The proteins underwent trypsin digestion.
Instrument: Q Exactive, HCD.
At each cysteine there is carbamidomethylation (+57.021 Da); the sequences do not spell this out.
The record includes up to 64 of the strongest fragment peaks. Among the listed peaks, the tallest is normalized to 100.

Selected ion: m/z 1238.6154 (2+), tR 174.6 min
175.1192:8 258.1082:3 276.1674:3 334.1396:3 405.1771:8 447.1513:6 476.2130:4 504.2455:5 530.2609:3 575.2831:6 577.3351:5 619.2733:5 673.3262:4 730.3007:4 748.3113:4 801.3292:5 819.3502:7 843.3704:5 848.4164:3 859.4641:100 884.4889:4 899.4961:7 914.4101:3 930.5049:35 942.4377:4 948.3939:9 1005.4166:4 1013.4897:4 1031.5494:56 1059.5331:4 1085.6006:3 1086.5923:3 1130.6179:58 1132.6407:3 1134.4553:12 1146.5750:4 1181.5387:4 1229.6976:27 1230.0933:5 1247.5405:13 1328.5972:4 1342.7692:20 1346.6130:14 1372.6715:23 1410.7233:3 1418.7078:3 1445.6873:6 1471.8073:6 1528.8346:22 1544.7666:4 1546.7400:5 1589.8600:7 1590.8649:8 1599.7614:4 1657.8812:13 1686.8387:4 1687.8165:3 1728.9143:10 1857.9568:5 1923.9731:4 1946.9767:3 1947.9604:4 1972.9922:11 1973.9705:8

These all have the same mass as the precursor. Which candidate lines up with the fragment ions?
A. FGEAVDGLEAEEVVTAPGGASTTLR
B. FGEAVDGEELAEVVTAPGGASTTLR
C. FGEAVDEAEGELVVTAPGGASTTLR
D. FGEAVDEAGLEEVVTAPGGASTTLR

Selected: C, FGEAVDEAEGELVVTAPGGASTTLR.

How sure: 99%
Fragment assignments: y9 (859.4641) | y12 (1130.6179) | y11 (1031.5494) | y10 (930.5049) | y13 (1229.6976) | y16 (1528.8346) | y14 (1342.7692) | b13 (1346.6130) | b12 (1247.5405) | y17 (1657.8812) | b11 (1134.4553) | y20 (1972.9922) | y18 (1728.9143) | b9 (948.3939) | y1 (175.1192) | b4 (405.1771) | b8 (819.3502) | b14 (1445.6873) | y15 (1471.8073) | b5 (504.2455) | b6 (619.2733) | y19 (1857.9568) | precursor-NH3++ (1230.0933) | y5 (577.3351) | b15 (1546.7400) | b7 (748.3113) | b16-H2O (1599.7614) | b7-H2O (730.3007) | b10 (1005.4166) | b13-H2O (1328.5972) | internal-GEA (258.1082) | b3 (334.1396)